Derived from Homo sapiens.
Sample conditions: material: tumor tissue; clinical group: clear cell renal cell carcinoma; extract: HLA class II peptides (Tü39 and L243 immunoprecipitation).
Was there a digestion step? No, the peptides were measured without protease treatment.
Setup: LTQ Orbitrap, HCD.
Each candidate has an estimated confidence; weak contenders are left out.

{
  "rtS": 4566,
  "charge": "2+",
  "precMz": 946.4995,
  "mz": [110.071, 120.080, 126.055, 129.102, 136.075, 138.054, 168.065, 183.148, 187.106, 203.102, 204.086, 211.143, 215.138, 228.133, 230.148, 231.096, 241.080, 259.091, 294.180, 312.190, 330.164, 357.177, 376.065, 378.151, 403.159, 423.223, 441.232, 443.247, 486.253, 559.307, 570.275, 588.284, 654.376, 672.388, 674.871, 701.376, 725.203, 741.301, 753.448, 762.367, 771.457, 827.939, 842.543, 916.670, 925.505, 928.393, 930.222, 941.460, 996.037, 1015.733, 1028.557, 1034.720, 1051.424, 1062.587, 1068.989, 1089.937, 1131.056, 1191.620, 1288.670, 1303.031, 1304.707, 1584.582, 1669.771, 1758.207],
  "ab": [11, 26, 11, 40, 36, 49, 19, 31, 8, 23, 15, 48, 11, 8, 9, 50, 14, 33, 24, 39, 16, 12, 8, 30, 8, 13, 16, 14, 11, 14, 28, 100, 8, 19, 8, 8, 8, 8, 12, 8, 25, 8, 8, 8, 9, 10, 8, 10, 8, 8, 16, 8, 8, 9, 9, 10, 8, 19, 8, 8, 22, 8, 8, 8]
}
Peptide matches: {"TKSELLVEQYLPLTEE": "99%"}
Mods: none
Chemical formula: C85H138N18O30
Calculated monoisotopic mass: 1890.9826 Da
Intensity explained: 44%
Organism: Homo sapiens
Neutral mass: 1890.984 Da
Order taken from the database: T1-K2, S3-L5, E8-Q9, P12-L13, T14-E16
Ion assignments: imm(Y) = 136.075; b2 = 230.148; y2-H2O = 259.091; PLT-H2O internal = 294.180; PLT internal = 312.190; SEL internal = 330.164; VEQ internal = 357.177; y3 = 378.151; PLTE internal = 441.232; SELL internal = 443.247; b5 = 559.307; y5-H2O = 570.275; y5 = 588.284; b6-H2O = 654.376; b6 = 672.388; b7-H2O = 753.448; b7 = 771.457; b9 = 1028.557; b10 = 1191.620; b11 = 1304.707